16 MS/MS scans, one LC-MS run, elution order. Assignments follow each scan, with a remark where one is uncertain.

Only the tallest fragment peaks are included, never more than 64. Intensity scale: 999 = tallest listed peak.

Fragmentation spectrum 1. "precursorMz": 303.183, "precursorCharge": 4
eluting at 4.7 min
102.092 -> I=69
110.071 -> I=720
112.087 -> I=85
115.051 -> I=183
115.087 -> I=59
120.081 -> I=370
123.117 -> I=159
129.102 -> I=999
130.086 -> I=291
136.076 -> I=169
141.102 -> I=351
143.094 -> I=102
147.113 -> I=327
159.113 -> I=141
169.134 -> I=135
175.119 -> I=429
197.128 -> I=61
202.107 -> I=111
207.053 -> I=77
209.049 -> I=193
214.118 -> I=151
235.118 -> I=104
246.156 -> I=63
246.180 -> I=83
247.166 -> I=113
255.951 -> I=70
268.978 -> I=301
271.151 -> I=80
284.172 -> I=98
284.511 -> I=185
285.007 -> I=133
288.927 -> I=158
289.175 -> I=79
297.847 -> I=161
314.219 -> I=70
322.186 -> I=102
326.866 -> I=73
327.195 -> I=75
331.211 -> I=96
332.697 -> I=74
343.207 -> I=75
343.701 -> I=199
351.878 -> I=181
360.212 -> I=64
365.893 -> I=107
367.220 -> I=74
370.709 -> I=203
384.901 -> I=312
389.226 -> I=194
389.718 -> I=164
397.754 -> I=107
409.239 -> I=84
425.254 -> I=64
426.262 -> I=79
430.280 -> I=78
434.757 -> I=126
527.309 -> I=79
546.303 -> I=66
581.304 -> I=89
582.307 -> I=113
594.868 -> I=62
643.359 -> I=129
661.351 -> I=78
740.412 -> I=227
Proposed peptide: VK[GG]KPPHYVK 90% or VKK[GG]PPHYVK 10%
The peaks do not settle the modification site.
Mods: a diglycine remnant of ubiquitin on K2
Share of listed intensity explained: 35%
Backbone bonds with an ion: 7 of 8
Order not fixed by the main ion series: V1-K2
Fragment assignments for the first candidate: {"129.10": "y1-H2O", "110.07": "imm(H)", "147.11": "y1", "130.09": "y1-NH3", "740.41": "y6", "370.71": "y6^2", "136.08": "imm(Y)", "643.36": "y5", "434.76": "y7^2", "322.19": "y5^2", "409.24": "y3", "246.18": "y2", "314.22": "a2", "546.30": "y4"}

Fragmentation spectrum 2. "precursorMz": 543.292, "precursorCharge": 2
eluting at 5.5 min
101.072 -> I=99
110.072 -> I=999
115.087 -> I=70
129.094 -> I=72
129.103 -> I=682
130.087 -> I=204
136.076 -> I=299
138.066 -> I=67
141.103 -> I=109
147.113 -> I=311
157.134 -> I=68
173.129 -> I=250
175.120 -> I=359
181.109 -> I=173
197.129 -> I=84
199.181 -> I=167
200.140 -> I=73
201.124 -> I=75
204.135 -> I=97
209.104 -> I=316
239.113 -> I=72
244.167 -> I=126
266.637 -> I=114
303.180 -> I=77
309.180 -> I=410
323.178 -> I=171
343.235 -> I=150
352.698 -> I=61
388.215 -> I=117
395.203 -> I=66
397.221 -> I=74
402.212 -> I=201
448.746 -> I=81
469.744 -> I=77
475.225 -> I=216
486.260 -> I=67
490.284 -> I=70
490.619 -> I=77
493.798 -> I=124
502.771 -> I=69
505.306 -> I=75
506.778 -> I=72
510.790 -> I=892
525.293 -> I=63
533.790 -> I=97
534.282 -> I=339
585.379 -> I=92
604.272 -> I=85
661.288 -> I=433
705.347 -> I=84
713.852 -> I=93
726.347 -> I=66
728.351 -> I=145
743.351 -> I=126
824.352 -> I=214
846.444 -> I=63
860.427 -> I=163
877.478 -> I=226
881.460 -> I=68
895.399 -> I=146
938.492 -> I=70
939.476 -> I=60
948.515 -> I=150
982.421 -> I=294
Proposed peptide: HAYEK[GG]PVK 98%
Mods: a diglycine remnant of ubiquitin on K5
Share of listed intensity explained: 37%
Backbone bonds with an ion: 5 of 7
Order not fixed by the main ion series: Y3-E4, P6-V7
Fragment assignments: {"110.07": "imm(H)", "129.10": "y1-H2O", "534.28": "prec-H2O^2", "209.10": "b2", "147.11": "y1", "136.08": "imm(Y)", "877.48": "y6", "130.09": "y1-NH3", "181.11": "a2", "343.24": "y3", "948.52": "y7", "743.35": "b5", "585.38": "y4", "939.48": "b7"}

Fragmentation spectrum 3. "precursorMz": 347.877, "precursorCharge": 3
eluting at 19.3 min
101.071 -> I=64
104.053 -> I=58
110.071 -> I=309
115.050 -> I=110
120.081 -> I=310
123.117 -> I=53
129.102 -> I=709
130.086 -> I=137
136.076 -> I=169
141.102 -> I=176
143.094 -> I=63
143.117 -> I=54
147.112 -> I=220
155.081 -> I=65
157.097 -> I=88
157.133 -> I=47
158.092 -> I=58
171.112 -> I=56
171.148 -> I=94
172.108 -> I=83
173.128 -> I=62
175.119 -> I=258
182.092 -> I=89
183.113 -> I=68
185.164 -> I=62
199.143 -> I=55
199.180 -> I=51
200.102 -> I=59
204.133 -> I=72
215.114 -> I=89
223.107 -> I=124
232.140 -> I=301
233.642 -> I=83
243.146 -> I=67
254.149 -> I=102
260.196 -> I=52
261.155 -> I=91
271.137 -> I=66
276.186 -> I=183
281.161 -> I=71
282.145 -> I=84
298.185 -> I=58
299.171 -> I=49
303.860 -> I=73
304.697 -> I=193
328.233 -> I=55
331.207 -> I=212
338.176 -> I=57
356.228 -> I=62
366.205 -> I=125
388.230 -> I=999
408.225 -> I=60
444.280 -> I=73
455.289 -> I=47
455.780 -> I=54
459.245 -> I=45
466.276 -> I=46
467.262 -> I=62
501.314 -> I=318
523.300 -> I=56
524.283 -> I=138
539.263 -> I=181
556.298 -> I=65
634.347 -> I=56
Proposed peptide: QAVK[GG]LGVGR 99%
Mods: a diglycine remnant of ubiquitin on K4
Share of listed intensity explained: 36%
Backbone bonds with an ion: 7 of 8
Order not fixed by the main ion series: Q1-A2
Fragment assignments: {"388.23": "y4", "501.31": "y5", "232.14": "y2", "175.12": "y1", "331.21": "y3", "524.28": "b4-NH3", "215.11": "y2-NH3", "182.09": "b2-H2O", "282.15": "b3-NH3", "172.11": "a2", "281.16": "b3-H2O", "101.07": "a1", "200.10": "b2", "158.09": "y1-NH3", "523.30": "b4-H2O", "299.17": "b3"}

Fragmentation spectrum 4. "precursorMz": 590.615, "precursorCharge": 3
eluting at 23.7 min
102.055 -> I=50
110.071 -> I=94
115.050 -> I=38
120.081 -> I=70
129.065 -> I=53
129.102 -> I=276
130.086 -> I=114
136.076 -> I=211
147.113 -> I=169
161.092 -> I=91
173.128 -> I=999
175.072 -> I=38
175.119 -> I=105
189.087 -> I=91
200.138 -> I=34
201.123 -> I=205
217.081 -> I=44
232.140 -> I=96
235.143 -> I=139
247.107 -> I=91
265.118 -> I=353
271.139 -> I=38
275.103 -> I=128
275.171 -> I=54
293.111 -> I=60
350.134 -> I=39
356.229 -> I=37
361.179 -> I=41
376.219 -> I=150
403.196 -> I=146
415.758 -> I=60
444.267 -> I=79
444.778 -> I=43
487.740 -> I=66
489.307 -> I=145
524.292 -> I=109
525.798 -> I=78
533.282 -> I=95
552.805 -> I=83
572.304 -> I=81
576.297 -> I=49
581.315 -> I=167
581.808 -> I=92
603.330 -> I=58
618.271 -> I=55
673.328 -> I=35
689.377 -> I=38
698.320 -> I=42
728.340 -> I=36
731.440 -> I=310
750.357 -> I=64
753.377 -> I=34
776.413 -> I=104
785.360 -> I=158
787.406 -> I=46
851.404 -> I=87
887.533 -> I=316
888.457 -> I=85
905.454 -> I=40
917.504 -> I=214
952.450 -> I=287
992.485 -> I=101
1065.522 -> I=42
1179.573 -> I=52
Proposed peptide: SISSSENITTM[Oxidation]K[GG]EGR 99%
Mods: oxidation on M11 and a diglycine remnant of ubiquitin on K12
Share of listed intensity explained: 33%
Backbone bonds with an ion: 11 of 14
Order not fixed by the main ion series: S1-I2, S5-E6
Fragment assignments: {"173.13": "a2", "952.45": "y7", "201.12": "b2", "785.36": "y13^2", "175.12": "y1", "232.14": "y2", "851.40": "y6", "888.46": "y7-CH4SO", "750.36": "y5", "603.33": "y4", "1179.57": "y9", "102.06": "imm(E)", "787.41": "y6-CH4SO", "698.32": "y11^2", "1065.52": "y8", "361.18": "y3"}

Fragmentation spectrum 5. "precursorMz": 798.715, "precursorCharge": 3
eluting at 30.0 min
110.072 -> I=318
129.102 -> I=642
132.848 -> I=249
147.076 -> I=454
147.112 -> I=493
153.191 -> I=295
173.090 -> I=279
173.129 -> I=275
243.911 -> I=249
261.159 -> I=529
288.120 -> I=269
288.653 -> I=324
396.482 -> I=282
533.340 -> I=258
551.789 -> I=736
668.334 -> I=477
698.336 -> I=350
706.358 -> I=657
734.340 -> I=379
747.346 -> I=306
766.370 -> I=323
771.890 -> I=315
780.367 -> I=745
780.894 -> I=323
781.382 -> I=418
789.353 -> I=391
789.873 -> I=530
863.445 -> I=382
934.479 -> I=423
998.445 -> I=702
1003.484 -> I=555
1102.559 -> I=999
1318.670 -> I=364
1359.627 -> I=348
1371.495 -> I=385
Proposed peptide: ESATAESASK[GG]ESPAAVQTSSDVK 90%
Mods: a diglycine remnant of ubiquitin on K10
Share of listed intensity explained: 36%
Backbone bonds with an ion: 7 of 22
Order not fixed by the main ion series: E1-A3, A5-S9, K10-S12, P13-A14, V16-V22
Fragment assignments: {"1102.56": "y11", "551.79": "y11^2", "129.10": "y1-H2O", "1003.48": "y19^2", "147.11": "y1", "934.48": "y9", "863.45": "y8", "780.89": "y14^2", "771.89": "y14-H2O^2", "747.35": "y7-NH3", "288.12": "b3"}

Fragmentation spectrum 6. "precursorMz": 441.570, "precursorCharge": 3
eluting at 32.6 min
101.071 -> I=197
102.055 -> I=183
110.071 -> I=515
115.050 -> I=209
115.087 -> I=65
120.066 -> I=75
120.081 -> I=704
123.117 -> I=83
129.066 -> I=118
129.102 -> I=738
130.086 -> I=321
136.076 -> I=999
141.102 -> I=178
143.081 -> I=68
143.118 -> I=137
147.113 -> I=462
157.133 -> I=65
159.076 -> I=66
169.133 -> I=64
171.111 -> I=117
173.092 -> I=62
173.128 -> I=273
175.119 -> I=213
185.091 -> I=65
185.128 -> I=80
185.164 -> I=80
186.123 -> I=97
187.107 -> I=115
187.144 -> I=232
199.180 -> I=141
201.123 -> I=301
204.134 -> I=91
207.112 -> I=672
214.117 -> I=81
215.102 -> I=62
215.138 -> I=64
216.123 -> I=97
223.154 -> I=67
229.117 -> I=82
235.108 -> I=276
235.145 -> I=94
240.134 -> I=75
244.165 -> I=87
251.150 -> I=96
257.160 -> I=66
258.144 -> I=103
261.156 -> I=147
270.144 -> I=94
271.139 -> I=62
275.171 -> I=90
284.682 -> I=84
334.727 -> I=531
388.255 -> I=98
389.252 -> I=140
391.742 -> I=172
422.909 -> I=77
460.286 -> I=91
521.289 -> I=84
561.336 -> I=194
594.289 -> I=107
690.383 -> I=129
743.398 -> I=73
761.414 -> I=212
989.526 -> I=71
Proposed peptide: AYVDIAETAK[GG]K 99%
Mods: a diglycine remnant of ubiquitin on K10
Share of listed intensity explained: 40%
Backbone bonds with an ion: 8 of 10
Order not fixed by the main ion series: A1-Y2, D4-I5
Fragment assignments: {"136.08": "imm(Y)", "129.10": "y1-H2O", "207.11": "a2", "147.11": "y1", "130.09": "y1-NH3", "235.11": "b2", "761.41": "y6", "561.34": "y4", "102.06": "imm(E)", "389.25": "y2", "690.38": "y5", "460.29": "y3", "743.40": "y6-H2O", "989.53": "y8"}

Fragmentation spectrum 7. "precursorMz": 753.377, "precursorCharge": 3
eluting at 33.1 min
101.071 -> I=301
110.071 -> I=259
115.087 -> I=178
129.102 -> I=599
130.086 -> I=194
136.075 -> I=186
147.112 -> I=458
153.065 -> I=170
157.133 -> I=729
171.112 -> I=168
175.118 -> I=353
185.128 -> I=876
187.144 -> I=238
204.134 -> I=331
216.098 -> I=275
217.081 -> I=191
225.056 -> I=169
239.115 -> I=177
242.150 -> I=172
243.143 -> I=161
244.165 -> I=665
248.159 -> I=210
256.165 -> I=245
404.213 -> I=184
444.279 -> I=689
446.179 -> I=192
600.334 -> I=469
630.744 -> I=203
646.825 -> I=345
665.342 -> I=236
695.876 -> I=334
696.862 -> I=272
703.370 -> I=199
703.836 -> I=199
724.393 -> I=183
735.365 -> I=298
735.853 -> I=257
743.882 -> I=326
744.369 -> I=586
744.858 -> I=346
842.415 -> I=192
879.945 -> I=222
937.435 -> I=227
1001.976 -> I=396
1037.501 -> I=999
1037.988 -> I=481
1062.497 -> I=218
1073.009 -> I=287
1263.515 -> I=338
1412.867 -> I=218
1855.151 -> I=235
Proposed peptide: LAAEDENIK[GG]KDTDTPVAEGK 55% or LAAEDENIKK[GG]DTDTPVAEGK 35%
The peaks do not settle the modification site.
Fragment assignments for the first candidate: {"1037.50": "y18^2", "185.13": "b2", "157.13": "a2", "129.10": "y1-H2O", "600.33": "y6", "147.11": "y1", "1001.98": "y17^2", "204.13": "y2", "1073.01": "y19^2", "256.17": "b3", "879.95": "y15^2", "130.09": "y1-NH3", "404.21": "y4"}

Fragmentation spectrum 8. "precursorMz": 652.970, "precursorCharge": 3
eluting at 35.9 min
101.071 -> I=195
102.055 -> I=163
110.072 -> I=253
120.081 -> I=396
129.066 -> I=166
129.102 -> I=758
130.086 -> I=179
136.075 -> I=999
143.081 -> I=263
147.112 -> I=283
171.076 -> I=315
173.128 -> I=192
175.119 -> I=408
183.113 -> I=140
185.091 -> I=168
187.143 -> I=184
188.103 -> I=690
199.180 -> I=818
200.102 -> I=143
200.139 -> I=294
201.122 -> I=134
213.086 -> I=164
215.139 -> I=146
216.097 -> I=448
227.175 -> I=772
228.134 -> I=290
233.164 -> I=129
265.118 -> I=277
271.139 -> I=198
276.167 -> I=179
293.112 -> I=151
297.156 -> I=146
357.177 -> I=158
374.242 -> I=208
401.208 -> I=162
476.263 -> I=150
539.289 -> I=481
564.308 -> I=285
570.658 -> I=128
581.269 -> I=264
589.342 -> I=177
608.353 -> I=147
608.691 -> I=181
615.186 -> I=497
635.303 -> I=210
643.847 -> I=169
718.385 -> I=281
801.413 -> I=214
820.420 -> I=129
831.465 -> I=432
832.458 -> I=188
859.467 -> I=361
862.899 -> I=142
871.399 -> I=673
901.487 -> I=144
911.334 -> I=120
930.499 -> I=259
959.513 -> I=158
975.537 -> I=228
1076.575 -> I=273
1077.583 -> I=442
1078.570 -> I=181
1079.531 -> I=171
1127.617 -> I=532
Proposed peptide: NTPDGDDDPAQLEK[GG]ATR 99%
Mods: a diglycine remnant of ubiquitin on K14
Share of listed intensity explained: 31%
Backbone bonds with an ion: 8 of 16
Order not fixed by the main ion series: N1-T2, P3-D8, P9-A10, K14-A15
Fragment assignments: {"188.10": "a2", "871.40": "y15^2", "1127.62": "y9", "615.19": "PDGDDD internal", "216.10": "b2", "831.47": "y6", "175.12": "y1", "564.31": "y9^2", "718.39": "y5", "581.27": "y15^3", "101.07": "imm(Q)", "276.17": "y2", "589.34": "y4", "102.06": "imm(E)", "959.51": "y7", "297.16": "PAQ internal", "862.90": "y15-NH3^2"}

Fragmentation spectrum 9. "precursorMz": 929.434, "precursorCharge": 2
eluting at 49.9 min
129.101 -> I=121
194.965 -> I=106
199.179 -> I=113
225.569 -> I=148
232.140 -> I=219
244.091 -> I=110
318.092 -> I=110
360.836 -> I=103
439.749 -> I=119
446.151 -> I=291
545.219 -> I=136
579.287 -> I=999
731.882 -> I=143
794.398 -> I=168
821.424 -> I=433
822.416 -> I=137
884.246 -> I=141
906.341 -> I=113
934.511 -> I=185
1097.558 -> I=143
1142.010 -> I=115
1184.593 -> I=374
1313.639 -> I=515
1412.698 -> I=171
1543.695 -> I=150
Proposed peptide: SDDQVESYIK[GG]PSYGR 99%
Mods: a diglycine remnant of ubiquitin on K10
Share of listed intensity explained: 68%
Backbone bonds with an ion: 8 of 14
Protein match: Uncharacterized protein At5g39570 (At5g39570, Q9FKA5)
Residues: 276-290
Taxon: Arabidopsis thaliana
Order not fixed by the main ion series: S1-D3, S7-Y8, P11-Y13, G14-R15
Fragment assignments: {"579.29": "y5", "1313.64": "y10", "821.42": "y6", "1184.59": "y9", "446.15": "b4", "232.14": "y2", "934.51": "y7", "1412.70": "y11", "545.22": "b5", "906.34": "b8-H2O", "244.09": "DQ internal", "318.09": "b3"}

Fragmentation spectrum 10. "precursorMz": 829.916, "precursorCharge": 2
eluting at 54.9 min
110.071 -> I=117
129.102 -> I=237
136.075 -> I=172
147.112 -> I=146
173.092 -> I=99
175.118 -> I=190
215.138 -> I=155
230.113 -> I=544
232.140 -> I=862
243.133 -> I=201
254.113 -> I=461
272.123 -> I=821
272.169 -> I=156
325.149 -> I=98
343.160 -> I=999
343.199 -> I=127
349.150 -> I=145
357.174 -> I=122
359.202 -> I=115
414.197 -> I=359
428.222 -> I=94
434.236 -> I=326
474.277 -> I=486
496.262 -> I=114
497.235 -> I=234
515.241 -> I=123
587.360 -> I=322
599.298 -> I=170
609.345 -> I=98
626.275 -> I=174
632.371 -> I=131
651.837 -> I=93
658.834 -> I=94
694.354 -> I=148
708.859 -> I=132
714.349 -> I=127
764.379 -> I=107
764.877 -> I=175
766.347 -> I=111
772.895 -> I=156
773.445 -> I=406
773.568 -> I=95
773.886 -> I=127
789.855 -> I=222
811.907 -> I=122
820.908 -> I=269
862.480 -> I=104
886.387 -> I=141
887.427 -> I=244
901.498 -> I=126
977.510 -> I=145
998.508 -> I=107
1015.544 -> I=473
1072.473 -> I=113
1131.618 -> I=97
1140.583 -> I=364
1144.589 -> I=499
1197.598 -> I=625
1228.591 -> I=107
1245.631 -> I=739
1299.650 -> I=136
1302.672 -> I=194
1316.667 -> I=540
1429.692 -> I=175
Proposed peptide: [Acetyl]-ATGAATENQWLK[GG]GR 99%
Mods: acetylation on the N-terminus and a diglycine remnant of ubiquitin on K12
Share of listed intensity explained: 63%
Backbone bonds with an ion: 11 of 13
Order not fixed by the main ion series: A1-G3
Fragment assignments: {"343.16": "b4", "232.14": "y2", "272.12": "b3", "1245.63": "y9", "230.11": "TGA internal", "1316.67": "y10", "1144.59": "y8", "474.28": "y3", "1015.54": "y7", "254.11": "b3-H2O", "773.45": "y5", "414.20": "b5", "587.36": "y4", "820.91": "prec-H2O^2", "497.24": "b6-H2O", "175.12": "y1", "764.88": "y13-NH3^2", "626.28": "b7-H2O", "694.35": "y11^2", "886.39": "b9", "1299.65": "y10-NH3", "714.35": "b12^2", "901.50": "y6", "515.24": "b6", "1072.47": "b10", "764.38": "y13-H2O^2", "998.51": "y7-NH3", "173.09": "AT internal", "325.15": "b4-H2O", "658.83": "y10^2"}

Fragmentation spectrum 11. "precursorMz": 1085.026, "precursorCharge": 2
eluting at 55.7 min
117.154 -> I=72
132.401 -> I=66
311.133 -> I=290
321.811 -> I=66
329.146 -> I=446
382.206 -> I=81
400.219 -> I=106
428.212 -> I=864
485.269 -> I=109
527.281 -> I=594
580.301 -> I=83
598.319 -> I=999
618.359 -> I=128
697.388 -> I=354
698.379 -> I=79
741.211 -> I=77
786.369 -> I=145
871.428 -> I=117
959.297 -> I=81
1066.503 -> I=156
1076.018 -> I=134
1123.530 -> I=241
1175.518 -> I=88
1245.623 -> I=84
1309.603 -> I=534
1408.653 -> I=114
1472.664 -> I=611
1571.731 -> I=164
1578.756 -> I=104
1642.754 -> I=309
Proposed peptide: [Acetyl]-AGTGVVAVYGEGAM[Oxidation]TETK[GG]QK 90%
Mods: acetylation on the N-terminus, oxidation on M14 and a diglycine remnant of ubiquitin on K18
Share of listed intensity explained: 86%
Backbone bonds with an ion: 9 of 19
Order not fixed by the main ion series: A1-G4, G10-E11, A13-E16, T17-K20
Fragment assignments: {"598.32": "b7", "428.21": "b5", "1472.66": "y12", "527.28": "b6", "1309.60": "y11", "329.15": "b4", "697.39": "b8", "1642.75": "y14", "311.13": "b4-H2O", "1123.53": "y9", "1571.73": "y13", "1066.50": "y8", "786.37": "y13^2", "1076.02": "prec-H2O^2", "618.36": "y4", "871.43": "y15^2", "400.22": "a5", "580.30": "b7-H2O"}

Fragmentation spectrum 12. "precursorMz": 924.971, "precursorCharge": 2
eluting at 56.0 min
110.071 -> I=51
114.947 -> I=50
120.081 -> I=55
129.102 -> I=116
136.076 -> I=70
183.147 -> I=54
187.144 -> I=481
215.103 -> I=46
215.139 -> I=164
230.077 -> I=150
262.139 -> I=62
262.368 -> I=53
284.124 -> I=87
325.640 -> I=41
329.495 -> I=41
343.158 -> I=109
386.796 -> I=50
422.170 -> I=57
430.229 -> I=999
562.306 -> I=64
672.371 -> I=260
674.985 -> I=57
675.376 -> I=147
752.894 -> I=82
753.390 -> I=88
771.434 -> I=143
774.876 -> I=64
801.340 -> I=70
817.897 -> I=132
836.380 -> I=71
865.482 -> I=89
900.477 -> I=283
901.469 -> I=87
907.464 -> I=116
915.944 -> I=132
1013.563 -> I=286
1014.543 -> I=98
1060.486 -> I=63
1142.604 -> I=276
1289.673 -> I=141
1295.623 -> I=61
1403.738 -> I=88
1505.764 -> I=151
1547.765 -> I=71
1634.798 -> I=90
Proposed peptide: TLSGSNFEIEVK[GG]PADK 99%
Mods: a diglycine remnant of ubiquitin on K12
Share of listed intensity explained: 64%
Backbone bonds with an ion: 10 of 15
Order not fixed by the main ion series: T1-L2, G4-N6, P13-A14, D15-K16
Fragment assignments: {"430.23": "y4", "187.14": "a2", "1013.56": "y8", "900.48": "y7", "1142.60": "y9", "672.37": "y5", "215.14": "b2", "771.43": "y6", "1289.67": "y10", "817.90": "y14^2", "129.10": "y1-H2O", "1634.80": "y14", "284.12": "PAD internal", "836.38": "b8", "1547.77": "y13", "1060.49": "b10-H2O", "262.14": "y2", "120.08": "imm(F)"}

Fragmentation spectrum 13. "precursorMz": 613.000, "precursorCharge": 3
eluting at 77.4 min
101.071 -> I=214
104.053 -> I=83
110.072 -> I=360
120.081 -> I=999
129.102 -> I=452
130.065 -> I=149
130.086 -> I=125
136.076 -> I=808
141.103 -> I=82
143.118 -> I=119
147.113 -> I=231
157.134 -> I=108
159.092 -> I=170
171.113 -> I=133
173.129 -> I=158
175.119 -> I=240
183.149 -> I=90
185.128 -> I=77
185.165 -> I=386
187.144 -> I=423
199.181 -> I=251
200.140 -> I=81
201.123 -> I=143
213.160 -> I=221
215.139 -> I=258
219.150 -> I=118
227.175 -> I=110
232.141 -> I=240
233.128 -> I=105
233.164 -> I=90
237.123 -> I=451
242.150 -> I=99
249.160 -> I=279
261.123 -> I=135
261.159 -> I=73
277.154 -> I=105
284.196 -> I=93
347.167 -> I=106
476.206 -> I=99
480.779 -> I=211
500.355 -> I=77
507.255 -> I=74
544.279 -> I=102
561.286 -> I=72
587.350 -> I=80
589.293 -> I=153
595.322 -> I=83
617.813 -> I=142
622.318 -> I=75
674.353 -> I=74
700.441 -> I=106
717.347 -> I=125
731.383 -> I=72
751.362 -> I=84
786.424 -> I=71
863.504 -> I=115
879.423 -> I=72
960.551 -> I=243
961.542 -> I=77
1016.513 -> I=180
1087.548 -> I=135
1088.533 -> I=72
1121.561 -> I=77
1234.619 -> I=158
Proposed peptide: VLALGYVK[GG]QEFADAAK 90%
Mods: a diglycine remnant of ubiquitin on K8
Share of listed intensity explained: 38%
Backbone bonds with an ion: 7 of 15
Protein match: Gamma-glutamyl peptidase 1 (GGP1, Q9M0A7)
Residues: 207-222
Taxon: Arabidopsis thaliana
Order not fixed by the main ion series: V1-L2, L4-V7, F11-A15
Fragment assignments: {"120.08": "imm(F)", "136.08": "imm(Y)", "129.10": "y1-H2O", "185.17": "a2", "147.11": "y1", "213.16": "b2", "101.07": "imm(Q)", "201.12": "y2-NH3", "130.09": "y1-NH3", "242.15": "ALG internal", "284.20": "b3", "751.36": "y7", "200.14": "y2-H2O", "1121.56": "y9", "622.32": "y6", "879.42": "y8", "561.29": "y9^2"}

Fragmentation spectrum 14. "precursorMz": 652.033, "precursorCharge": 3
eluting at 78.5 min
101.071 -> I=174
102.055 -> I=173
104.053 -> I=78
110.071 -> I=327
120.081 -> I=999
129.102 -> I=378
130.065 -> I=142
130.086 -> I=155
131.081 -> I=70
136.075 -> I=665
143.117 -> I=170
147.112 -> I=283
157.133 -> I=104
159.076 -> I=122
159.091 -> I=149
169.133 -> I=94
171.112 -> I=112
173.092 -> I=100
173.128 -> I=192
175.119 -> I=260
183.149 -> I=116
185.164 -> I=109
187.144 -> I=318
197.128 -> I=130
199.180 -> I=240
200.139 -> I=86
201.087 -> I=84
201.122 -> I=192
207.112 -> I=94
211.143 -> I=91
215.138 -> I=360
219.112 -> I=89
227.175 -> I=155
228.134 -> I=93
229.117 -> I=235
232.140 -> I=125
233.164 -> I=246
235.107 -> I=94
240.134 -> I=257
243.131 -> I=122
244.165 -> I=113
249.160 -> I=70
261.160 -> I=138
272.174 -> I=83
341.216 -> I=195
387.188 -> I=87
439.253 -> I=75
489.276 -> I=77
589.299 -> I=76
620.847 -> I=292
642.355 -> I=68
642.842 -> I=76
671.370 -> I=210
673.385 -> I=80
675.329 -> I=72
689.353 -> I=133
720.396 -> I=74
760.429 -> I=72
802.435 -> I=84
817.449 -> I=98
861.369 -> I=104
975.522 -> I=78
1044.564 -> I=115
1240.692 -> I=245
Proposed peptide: GTVEIITPVELIK[GG]QGDK 95%
Mods: a diglycine remnant of ubiquitin on K13
Share of listed intensity explained: 26%
Backbone bonds with an ion: 8 of 16
Order not fixed by the main ion series: G1-T2, V3-E4, P8-V9, E10-L11, K13-D16
Fragment assignments: {"129.10": "y1-H2O", "620.85": "y10^2", "147.11": "y1", "240.13": "b3-H2O", "1240.69": "y10", "671.37": "y11^2", "101.07": "imm(Q)", "102.06": "imm(E)", "130.09": "y1-NH3", "689.35": "y5", "159.08": "b2", "1044.56": "y8", "387.19": "b4", "802.44": "y6", "131.08": "a2"}

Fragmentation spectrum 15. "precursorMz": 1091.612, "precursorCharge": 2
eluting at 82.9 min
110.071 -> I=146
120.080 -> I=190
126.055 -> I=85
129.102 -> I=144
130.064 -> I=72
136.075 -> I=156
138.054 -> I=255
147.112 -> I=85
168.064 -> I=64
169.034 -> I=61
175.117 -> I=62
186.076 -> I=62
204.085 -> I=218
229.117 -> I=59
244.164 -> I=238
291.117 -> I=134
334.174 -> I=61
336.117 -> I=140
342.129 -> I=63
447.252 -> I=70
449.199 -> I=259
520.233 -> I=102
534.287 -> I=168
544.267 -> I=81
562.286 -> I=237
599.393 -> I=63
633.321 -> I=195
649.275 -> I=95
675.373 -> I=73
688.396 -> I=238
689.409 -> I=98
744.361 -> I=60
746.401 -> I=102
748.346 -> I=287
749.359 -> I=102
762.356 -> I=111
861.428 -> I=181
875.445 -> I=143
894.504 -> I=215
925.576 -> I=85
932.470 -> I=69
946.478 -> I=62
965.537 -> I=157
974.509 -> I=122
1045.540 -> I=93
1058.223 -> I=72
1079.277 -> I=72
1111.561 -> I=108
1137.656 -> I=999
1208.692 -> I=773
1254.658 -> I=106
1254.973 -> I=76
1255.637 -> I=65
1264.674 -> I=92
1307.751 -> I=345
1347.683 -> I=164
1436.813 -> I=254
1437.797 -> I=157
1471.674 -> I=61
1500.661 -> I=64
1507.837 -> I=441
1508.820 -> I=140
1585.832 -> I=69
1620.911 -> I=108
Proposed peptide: LIDGYLAEVAPDVNLK[GG]LPK 99%
Mods: a diglycine remnant of ubiquitin on K16
Share of listed intensity explained: 53%
Backbone bonds with an ion: 10 of 18
Order not fixed by the main ion series: L1-Y5, P11-D12, V13-L15, K16-L17
Fragment assignments: {"1137.66": "y9", "1208.69": "y10", "1507.84": "y13", "1307.75": "y11", "449.20": "IDGY internal", "1436.81": "y12", "244.16": "y2", "562.29": "b5", "534.29": "a5", "136.08": "imm(Y)", "129.10": "y1-H2O", "875.45": "b8", "336.12": "DGY internal", "974.51": "b9", "1620.91": "y14", "746.40": "b7", "1045.54": "b10", "147.11": "y1", "925.58": "y7", "544.27": "b5-H2O", "675.37": "b6", "599.39": "y4", "334.17": "GYL internal", "229.12": "ID internal"}

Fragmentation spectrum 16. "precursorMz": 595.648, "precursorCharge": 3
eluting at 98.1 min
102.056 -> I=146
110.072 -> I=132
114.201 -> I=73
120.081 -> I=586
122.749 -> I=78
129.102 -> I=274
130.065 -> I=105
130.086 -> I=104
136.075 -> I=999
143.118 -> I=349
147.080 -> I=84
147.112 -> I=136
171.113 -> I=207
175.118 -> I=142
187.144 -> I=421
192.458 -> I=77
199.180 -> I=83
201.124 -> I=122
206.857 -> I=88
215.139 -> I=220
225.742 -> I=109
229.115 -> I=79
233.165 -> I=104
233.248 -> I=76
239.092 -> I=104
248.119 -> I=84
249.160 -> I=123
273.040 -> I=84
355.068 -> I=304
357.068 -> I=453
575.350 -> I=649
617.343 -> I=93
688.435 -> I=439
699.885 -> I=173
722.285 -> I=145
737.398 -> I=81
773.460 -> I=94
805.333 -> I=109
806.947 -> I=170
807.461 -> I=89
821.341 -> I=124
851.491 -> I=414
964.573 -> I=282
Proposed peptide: TNDMM[Oxidation]LVIYLSSLIR 45% or TNDM[Oxidation]MLVIYLSSLIR 45%
The peaks do not settle the modification site.
Fragment assignments for the first candidate: {"136.08": "imm(Y)", "575.35": "y5", "688.44": "y6", "851.49": "y7", "964.57": "y8", "722.29": "b6", "175.12": "y1", "821.34": "b7"}

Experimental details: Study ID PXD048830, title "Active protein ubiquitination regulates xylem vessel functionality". The sample derives from Arabidopsis thaliana. Urea lysis, filter-aided trypsin digestion, K-ε-GG immunoaffinity enrichment of ubiquitinated peptides, label-free; EASY-nLC 1200 C18 115 min gradient, Q Exactive Plus, data-dependent TOP15. Recorded for this sample: material: seedling; treatment: dexamethasone (DEX); dose: 10 uM; time: 6 h; medium: Murashige and Skoog medium; extract: ubiquitin remnant (K-ε-GG) peptide immunoprecipitation. The peptides result from digestion with trypsin. Fragment spectra were generated by HCD and measured on Q Exactive Plus.